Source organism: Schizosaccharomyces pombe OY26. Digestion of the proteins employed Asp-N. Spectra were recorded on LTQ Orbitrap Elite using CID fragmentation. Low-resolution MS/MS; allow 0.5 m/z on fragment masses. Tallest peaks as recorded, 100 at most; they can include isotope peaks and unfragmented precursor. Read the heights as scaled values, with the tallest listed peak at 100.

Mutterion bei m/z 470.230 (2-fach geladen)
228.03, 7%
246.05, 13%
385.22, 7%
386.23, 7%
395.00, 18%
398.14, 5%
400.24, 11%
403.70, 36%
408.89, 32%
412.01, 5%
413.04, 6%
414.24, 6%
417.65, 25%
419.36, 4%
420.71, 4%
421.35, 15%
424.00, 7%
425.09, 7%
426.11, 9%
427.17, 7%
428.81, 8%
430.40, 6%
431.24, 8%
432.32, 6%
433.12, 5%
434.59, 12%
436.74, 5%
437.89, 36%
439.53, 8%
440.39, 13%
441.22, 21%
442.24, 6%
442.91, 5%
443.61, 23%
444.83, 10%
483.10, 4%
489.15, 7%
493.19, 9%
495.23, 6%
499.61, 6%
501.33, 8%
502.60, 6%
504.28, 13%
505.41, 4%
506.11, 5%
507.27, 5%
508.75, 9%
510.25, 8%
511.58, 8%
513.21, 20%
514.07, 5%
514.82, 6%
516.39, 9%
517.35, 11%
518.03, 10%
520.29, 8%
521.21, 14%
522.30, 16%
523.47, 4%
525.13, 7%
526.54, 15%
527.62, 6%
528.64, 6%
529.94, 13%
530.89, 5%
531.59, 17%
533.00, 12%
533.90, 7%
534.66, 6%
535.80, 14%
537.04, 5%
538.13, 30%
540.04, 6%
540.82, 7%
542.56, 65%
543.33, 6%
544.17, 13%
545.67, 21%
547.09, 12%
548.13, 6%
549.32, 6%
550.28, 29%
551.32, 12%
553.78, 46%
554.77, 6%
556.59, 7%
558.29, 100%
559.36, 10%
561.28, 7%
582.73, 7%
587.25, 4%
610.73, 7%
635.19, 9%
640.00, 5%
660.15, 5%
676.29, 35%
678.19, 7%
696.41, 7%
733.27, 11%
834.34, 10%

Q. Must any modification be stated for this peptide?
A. No, there is none to report.

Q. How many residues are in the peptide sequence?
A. 8 residues long.

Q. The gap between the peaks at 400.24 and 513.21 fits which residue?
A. Measured gap 112.97 versus residue mass 113.08: a match to leucine or isoleucine (L/I).

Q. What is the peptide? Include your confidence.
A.
#1 DQRLYGTS (99%)

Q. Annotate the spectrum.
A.
| m/z | ion |
|---|---|
| 400.24 | b3 |
| 495.23 | b4-18 |
| 513.21 | b4 |
| 514.07 | b4 iso1 |
| 522.30 | y5-18 |
| 523.47 | y5-18 iso1 |
| 676.29 | b5 |
| 696.41 | y6 |
| 733.27 | b6 |
| 834.34 | b7 |

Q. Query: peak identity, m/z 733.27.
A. It is b6 at m/z 733.27: the first 6 residues (DQRLYG), charge 1+.

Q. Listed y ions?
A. y6.